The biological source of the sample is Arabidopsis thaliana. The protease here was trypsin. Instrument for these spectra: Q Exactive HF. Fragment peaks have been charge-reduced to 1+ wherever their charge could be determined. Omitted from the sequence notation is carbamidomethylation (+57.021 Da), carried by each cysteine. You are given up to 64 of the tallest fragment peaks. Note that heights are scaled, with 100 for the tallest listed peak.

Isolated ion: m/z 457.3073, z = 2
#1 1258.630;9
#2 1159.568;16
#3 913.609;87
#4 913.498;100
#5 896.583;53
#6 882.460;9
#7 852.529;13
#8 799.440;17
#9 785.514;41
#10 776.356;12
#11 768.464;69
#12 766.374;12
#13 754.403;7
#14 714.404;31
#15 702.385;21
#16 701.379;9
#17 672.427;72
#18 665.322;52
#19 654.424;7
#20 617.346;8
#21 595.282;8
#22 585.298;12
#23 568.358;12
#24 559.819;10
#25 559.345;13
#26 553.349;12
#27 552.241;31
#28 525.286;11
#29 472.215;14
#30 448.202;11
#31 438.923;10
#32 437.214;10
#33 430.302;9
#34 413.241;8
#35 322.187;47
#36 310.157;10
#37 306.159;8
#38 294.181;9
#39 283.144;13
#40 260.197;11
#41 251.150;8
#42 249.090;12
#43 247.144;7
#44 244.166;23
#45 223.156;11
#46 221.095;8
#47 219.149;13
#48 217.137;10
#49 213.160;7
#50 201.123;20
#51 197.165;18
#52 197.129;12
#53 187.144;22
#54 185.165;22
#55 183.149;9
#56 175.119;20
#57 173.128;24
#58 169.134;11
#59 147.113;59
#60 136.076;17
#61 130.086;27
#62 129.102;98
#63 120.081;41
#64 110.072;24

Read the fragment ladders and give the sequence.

Precursor record: m/z 457.3073 | charge 2+ | neutral mass 912.600 Da.

The y ions, taken from the C-terminus, build up from water plus a proton (19.018):
y1 147.113: +128.095 = K
y2 260.197: +113.084 = L/I
y4 430.302: +170.105 = possibly A + V, or G + L/I
y5 559.345: +129.043 = E
y6 672.427: +113.082 = L/I
y7 785.514: +113.087 = L/I
Difference between MH+ and the last y ion: 128.09 = K

What the steps support is KLLE[170.105 Da]LK; they leave the rest open. L stands for leucine or isoleucine, which have the same mass.

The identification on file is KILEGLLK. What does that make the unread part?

- GL: calculated 170.106, observed 170.105
Whole peptide: calculated 912.601 Da, measured 912.600.

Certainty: very strong
Peak identities:
y1-H2O	129.102
y1-NH3	130.086
y1	147.113
y2	260.197
y4	430.302
y5	559.345
b6	654.424
y6	672.427
y7	785.514
parent	913.609